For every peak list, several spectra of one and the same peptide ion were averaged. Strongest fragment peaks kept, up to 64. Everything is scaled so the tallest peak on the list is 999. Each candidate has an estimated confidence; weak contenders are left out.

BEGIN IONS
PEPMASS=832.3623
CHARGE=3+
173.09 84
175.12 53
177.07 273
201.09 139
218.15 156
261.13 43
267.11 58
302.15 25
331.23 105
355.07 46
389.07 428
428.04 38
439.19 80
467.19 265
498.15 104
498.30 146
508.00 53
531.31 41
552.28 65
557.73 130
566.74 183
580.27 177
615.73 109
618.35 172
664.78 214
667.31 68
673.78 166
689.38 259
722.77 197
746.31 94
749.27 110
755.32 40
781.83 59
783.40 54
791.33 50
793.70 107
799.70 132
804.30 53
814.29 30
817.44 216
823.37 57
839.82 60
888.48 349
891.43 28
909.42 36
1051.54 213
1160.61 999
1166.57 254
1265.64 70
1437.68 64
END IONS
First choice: AEEHISSSH(+79.97)GDVDYAQASAELAK
Confidence in the match: high
Lower-ranked matches: nothing close
Molecular formula: C101H156N29O43P; Matched intensity: 50%; From protein: ATP synthase epsilon chain (atpC, P0A6E6); Protein's organism: Escherichia coli; Order not fixed by the main ion series: A1-E2, E3-H4, S7-H9, G10-D11, A19-E20, A22-K23
Assignments: a2 at 173.09, b2 at 201.09, y2 at 218.15, int(EH) at 267.11, y3 at 331.23, a4 at 439.19, b4 at 467.19, y5 at 531.31, a5 at 552.28, b5 at 580.27, b11^2 at 615.73, y6 at 618.35, b6 at 667.31, y7 at 689.38, b13^2 at 722.77, precursor-98^3 at 799.70, b14^2 at 804.30, y8 at 817.44, b8-18 at 823.37, b15^2 at 839.82, y9 at 888.48, y10 at 1051.54, y11 at 1166.57, y12 at 1265.64, y14 at 1437.68

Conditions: The analysed material came from Escherichia coli. For these spectra the fragmentation method was HCD.